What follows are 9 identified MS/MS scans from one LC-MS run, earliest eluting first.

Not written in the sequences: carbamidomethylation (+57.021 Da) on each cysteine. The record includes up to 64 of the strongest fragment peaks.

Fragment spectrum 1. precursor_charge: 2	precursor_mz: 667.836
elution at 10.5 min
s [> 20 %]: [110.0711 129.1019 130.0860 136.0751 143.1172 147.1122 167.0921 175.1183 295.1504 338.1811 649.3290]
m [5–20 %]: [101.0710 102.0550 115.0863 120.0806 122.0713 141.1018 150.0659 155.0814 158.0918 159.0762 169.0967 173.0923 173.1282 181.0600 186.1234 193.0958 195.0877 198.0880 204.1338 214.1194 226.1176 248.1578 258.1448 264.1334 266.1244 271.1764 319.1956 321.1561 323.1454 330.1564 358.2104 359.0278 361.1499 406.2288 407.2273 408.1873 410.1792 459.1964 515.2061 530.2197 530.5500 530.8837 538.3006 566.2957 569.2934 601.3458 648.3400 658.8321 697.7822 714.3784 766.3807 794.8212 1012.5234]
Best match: AGGHSGSLVYSATK, 99%
Order not fixed by the main ion series: A1-H4, G6-V9
Interpreted peaks:
ion	m/z
y1+	147.11
y2+	248.16
y3+	319.20
y4+	406.23
y5+	569.29
y10+	1012.52
b4+	323.15
b5+	410.18
b9+	766.38
y1-H2O+	129.10
y1-NH3+	130.09
y11-H2O++	566.30
a2+	101.07
a3+	158.09
a4+	295.15
p-H2O++	658.83
GSL internal	258.14
imm(H)	110.07
imm(Y)	136.08

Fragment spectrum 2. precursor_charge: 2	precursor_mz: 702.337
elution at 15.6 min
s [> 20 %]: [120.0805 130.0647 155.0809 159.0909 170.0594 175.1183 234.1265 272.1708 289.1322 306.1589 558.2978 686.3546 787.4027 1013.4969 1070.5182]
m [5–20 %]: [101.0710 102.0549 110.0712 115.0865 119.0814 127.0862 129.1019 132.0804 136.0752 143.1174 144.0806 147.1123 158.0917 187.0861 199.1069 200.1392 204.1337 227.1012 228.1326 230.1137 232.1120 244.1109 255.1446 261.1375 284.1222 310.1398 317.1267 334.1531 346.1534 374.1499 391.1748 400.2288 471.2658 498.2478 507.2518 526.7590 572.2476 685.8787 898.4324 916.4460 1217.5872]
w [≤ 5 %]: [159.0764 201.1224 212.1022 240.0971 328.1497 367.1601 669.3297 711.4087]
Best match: WFGPETQSAQPR, 99%
Order not fixed by the main ion series: none
Interpreted peaks:
ion	m/z
y1+	175.12
y2+	272.17
y3+	400.23
y4+	471.27
y5+	558.30
y6+	686.35
y7+	787.40
y8+	916.45
y9+	1013.50
y9++	507.25
y10+	1070.52
y11+	1217.59
b2+	334.15
b3+	391.17
y1-NH3+	158.09
y2-NH3+	255.14
y6-NH3+	669.33
y8-H2O+	898.43
y9-H2O++	498.25
y10-H2O++	526.76
a2+	306.16
GP-CO internal	127.09
GP internal	155.08
SA internal	159.08
PE-CO internal	199.11
TQ-H2O internal	212.10
PE internal	227.10
TQ internal	230.11
GPE internal	284.12
PET-H2O internal	310.14
PET internal	328.15
imm(Q)	101.07
imm(E)	102.05
imm(F)	120.08
imm(W)	159.09

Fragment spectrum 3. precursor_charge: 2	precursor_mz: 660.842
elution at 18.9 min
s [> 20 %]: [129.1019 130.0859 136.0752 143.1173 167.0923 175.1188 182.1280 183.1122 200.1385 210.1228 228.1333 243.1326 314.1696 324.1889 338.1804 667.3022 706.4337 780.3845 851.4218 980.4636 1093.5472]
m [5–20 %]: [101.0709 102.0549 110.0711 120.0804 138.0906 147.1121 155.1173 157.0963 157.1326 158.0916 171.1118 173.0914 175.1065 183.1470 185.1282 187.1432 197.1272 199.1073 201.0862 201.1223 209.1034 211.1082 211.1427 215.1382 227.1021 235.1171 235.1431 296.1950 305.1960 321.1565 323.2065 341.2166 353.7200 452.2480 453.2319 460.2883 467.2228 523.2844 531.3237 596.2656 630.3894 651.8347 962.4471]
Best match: QVLEAIAEEYR, 99%
Order not fixed by the main ion series: Q1-V2
Interpreted peaks:
ion	m/z
y1+	175.12
y2+	338.18
y3+	467.22
y4+	596.27
y5+	667.30
y6+	780.38
y7+	851.42
y8+	980.46
y9+	1093.55
b2+	228.13
b3+	341.22
y1-NH3+	158.09
y2-NH3+	321.16
y8-H2O+	962.45
b2-H2O+	210.12
b2-NH3+	211.11
b3-H2O+	323.21
b3-NH3+	324.19
b4-H2O+	452.25
b4-NH3+	453.23
b5-H2O+	523.28
a1+	101.07
a2+	200.14
p-H2O++	651.83
AI-CO internal	157.13
EA-CO internal	173.09
AI internal	185.13
EA internal	201.09
LE-CO internal	215.14
LE internal	243.13
LEA internal	314.17
imm(E)	102.05
imm(Y)	136.08

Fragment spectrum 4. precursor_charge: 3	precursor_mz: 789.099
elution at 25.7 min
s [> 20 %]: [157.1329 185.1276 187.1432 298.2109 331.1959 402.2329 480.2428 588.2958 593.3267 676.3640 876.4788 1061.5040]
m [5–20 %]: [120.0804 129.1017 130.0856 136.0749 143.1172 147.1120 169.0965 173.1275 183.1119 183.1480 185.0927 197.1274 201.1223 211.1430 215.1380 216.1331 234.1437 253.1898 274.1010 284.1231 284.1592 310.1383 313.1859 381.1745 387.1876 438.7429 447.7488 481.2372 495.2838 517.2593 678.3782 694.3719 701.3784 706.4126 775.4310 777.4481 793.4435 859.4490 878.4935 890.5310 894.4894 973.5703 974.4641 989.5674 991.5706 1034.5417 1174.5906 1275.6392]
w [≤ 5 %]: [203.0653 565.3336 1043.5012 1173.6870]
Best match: IALPPDAVLTVTLSDASLADAPSK, 99%
Order not fixed by the main ion series: I1-A2, P4-A7, S14-D15, A16-S17
Interpreted peaks:
ion	m/z
y1+	147.11
y2+	234.14
y3+	331.20
y4+	402.23
y5+	517.26
y6+	588.30
y7+	701.38
y9+	859.45
y11+	1061.50
y12+	1174.59
y13+	1275.64
y21++	1034.54
b2+	185.13
b3+	298.21
b7+	678.38
b8+	777.45
b9+	890.53
b10+	991.57
y1-H2O+	129.10
y1-NH3+	130.09
y2-H2O+	216.13
y3-H2O+	313.19
y11-H2O+	1043.50
b10-H2O+	973.57
b12-H2O+	1173.69
a2+	157.13
AP internal	169.10
TV-CO internal	173.13
TV-H2O internal	183.11
LP-CO internal	183.15
PS internal	185.09
LT-CO internal	187.14
LT-H2O internal	197.13
TV internal	201.12
SD internal	203.07
LP internal	211.14
LT internal	215.14
SDA internal	274.10
PDA internal	284.12
PPD internal	310.14
PPDA internal	381.17
LSDA internal	387.19
PPDAV internal	480.24
PPDAVL internal	593.33

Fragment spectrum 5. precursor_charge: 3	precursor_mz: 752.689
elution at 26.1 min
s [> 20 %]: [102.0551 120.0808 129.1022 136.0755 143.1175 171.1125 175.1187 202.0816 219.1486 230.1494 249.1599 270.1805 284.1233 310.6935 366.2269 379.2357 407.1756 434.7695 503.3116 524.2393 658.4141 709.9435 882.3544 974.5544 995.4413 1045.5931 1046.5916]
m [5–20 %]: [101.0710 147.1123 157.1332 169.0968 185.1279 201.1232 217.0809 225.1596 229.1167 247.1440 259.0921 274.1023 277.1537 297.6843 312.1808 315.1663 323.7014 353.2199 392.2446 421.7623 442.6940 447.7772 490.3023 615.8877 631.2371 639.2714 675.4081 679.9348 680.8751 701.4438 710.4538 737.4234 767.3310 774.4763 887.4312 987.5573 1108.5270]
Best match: FIPADMSEVSALLDQDAYDR, 90%
Order not fixed by the main ion series: F1-A11, D16-D19
Interpreted peaks:
ion	m/z
y1+	175.12
y5+	639.27
y6+	767.33
y7+	882.35
y8+	995.44
y9+	1108.53
PAD internal	284.12
PADMSE internal	631.24
imm(Q)	101.07
imm(E)	102.06
imm(F)	120.08
imm(Y)	136.08
Apparently also in the isolation window: VAVVGGGNTAVEEALYLSNIAAEVHLIHR, 4+, precursor 751.41. Ions: b2+ 171.11, b3+ 270.18, y5+ 675.41, y6+ 774.48, y8+ 974.55, y9+ 1045.59

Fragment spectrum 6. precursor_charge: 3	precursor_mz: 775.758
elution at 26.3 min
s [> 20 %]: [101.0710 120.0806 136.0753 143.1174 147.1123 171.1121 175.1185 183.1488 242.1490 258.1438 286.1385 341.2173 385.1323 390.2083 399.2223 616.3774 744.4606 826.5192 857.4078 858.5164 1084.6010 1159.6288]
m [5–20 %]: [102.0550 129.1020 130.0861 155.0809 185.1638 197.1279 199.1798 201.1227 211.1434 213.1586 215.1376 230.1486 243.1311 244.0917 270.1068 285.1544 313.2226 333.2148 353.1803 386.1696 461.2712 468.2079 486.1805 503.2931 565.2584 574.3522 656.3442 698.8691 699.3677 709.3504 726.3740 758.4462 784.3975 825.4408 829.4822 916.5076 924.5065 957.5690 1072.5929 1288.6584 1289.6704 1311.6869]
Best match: VAAVVDNGVVLESDVNGLLQSVK, 99%
Order not fixed by the main ion series: V1-A2, V5-G8, V15-N16, G17-L18, S21-V22
Interpreted peaks:
ion	m/z
y1+	147.11
y3+	333.21
y4+	461.27
y5+	574.35
y7+	744.46
y9+	957.57
y10+	1072.59
y11+	1159.63
y12+	1288.66
b2+	171.11
b3+	242.15
b4+	341.22
b8+	726.37
b9+	825.44
b10+	924.51
y1-H2O+	129.10
y1-NH3+	130.09
b8-NH3+	709.35
a2+	143.12
a4+	313.22
NGL internal	285.15
imm(Q)	101.07
imm(E)	102.06
y12+ iso1	1289.67

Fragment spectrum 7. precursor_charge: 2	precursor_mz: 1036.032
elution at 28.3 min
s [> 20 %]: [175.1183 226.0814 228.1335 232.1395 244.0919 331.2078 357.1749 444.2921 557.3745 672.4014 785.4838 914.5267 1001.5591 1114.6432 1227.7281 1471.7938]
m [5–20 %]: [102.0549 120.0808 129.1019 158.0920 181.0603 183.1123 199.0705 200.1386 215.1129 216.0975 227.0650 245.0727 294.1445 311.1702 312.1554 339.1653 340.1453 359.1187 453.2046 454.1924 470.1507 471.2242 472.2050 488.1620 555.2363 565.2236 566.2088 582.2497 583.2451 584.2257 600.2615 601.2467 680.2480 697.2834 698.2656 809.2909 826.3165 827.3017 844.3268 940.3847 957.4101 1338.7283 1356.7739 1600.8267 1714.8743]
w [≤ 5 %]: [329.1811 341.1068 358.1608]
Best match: ENINEDEILSEIDLLVGR, 99%
Order not fixed by the main ion series: E1-N2
Interpreted peaks:
ion	m/z
y1+	175.12
y2+	232.14
y3+	331.21
y4+	444.29
y5+	557.37
y6+	672.40
y7+	785.48
y8+	914.53
y9+	1001.56
y10+	1114.64
y11+	1227.73
y12+	1356.77
y13+	1471.79
y14+	1600.83
y15+	1714.87
b2+	244.09
b3+	357.17
b5+	600.26
b7+	844.33
b8+	957.41
y1-NH3+	158.09
y2-NH3+	215.11
b2-H2O+	226.08
b2-NH3+	227.07
b3-H2O+	339.17
b3-NH3+	340.15
b4-H2O+	453.20
b4-NH3+	454.19
b5-H2O+	582.25
b6-H2O+	697.28
b6-NH3+	698.27
b7-H2O+	826.32
b7-NH3+	827.30
b8-NH3+	940.38
a1+	102.05
a2+	216.10
a3+	329.18
NI-CO internal	200.14
NI internal	228.13
NED-H2O internal	341.11
DEI internal	358.16
NED internal	359.12
INED internal	472.21
NEDE internal	488.16

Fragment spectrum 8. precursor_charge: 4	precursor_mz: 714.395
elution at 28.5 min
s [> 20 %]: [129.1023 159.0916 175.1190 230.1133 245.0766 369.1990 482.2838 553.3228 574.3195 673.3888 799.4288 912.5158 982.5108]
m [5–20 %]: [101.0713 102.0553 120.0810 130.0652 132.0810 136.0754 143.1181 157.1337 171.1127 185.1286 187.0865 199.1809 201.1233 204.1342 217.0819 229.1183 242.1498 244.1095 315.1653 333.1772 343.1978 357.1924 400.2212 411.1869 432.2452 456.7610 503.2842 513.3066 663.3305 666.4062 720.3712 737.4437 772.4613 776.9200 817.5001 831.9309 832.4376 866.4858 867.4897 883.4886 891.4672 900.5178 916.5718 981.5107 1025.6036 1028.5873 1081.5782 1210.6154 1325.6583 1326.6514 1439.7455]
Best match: KLADSGLNIIAATSLTDAAQQVVAAVEGK, 90%
Order not fixed by the main ion series: K1-L7, A11-A19, G28-K29
Interpreted peaks:
ion	m/z
y2+	204.13
y3+	333.18
y4+	432.25
y5+	503.28
y6+	574.32
y7+	673.39
y8+	772.46
y9+	900.52
y10+	1028.59
b7++	343.20
b8+	799.43
b8++	400.22
b9+	912.52
b9++	456.76
b10+	1025.60
b10++	513.31
y1-H2O+	129.10
y3-H2O+	315.17
y9-NH3+	883.49
VAA internal	242.15
imm(Q)	101.07
imm(E)	102.06

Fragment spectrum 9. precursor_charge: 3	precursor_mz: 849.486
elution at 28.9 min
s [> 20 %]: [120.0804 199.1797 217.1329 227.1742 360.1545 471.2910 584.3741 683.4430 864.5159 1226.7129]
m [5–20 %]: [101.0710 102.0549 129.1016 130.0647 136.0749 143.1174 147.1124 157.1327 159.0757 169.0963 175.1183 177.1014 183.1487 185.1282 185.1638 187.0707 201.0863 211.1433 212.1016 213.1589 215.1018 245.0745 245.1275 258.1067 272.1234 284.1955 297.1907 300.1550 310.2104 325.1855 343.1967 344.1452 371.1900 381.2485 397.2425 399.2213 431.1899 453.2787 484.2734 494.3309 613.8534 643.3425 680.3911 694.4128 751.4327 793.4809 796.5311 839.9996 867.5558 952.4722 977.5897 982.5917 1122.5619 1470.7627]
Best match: LLADAPLVAIVDEPFDAIVLPGGLK, 99%
Order not fixed by the main ion series: A3-A5, P6-L7, D12-E13, P14-F15, P21-L24
Interpreted peaks:
ion	m/z
y1+	147.11
y5+	471.29
y6+	584.37
y7+	683.44
y8+	796.53
y9+	867.56
y10+	982.59
y12+	1226.71
y12++	613.85
y14+	1470.76
b2+	227.17
b5+	484.27
b7+	694.41
b8+	793.48
b9+	864.52
b10+	977.59
y1-H2O+	129.10
a2+	199.18
LA-CO internal	157.13
AD-CO internal	159.08
AP internal	169.10
PL-CO internal	183.15
LA internal	185.13
LV-CO internal	185.16
AD internal	187.07
PL internal	211.14
PGG internal	212.10
LV internal	213.16
VD internal	215.10
PF-CO internal	217.13
DE internal	245.07
PF internal	245.13
ADA internal	258.11
LVA internal	284.20
LAD internal	300.16
PLV internal	310.21
LPGG internal	325.19
VDE internal	344.15
PFD internal	360.15
LADA internal	371.19
APLV internal	381.25
AIVD internal	399.22
PFDA internal	431.19
PLVAI internal	494.33
PFDAIV internal	643.34
imm(E)	102.05
imm(F)	120.08

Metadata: The digest was prepared with trypsin. MS/MS on Q Exactive HF, fragmentation by HCD.